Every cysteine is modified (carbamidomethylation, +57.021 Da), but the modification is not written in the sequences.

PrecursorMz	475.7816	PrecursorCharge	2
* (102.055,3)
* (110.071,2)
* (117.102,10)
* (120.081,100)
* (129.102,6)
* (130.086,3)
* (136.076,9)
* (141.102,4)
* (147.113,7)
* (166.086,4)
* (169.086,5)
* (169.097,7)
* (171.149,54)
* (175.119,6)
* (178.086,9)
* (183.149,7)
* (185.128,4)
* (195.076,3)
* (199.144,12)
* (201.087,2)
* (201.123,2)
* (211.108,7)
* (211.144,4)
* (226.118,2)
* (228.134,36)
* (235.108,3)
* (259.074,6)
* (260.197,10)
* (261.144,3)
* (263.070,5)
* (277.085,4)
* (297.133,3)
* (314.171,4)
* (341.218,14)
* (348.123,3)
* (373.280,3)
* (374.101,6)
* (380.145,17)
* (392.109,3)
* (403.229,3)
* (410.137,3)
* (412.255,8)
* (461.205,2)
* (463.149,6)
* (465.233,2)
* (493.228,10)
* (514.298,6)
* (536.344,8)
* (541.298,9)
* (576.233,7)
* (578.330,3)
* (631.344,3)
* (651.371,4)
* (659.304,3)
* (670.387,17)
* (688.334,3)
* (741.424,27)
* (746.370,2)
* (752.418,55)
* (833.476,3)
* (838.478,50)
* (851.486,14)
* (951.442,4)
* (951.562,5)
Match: VVTDYILK
Probability correct: 0.99
PTMs: none; Molecular formula: C45H75N9O13; Precursor mass error: +0.2 ppm; Matched intensity: 33%; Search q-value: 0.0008; Neutral mass: 949.549 Da; Order taken from the database: none
Matched peaks:
147.113 y1
260.197 y2
373.280 y3
536.344 y4
651.371 y5
752.418 y6
851.486 y7
199.144 b2
129.102 y1-H2O
130.086 y1-NH3
833.476 y7-H2O
171.149 a2
380.145 internal TDY
493.228 internal TDYI
136.076 imm Y

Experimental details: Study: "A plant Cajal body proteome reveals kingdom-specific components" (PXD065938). The sample material stems from Nicotiana benthamiana. Conditions of this sample: material: leaf nuclear fractions and isolated Cajal bodies; extract: fluorescence-activated sorted nuclei and particles, crosslink reversed; method: label-free, Orbitrap Exploris 480, top20 HCD; pooled peak list. The digest was prepared with trypsin. The peak lists were processed by MaxQuant, which moves fragments of known charge to their 1+ m/z.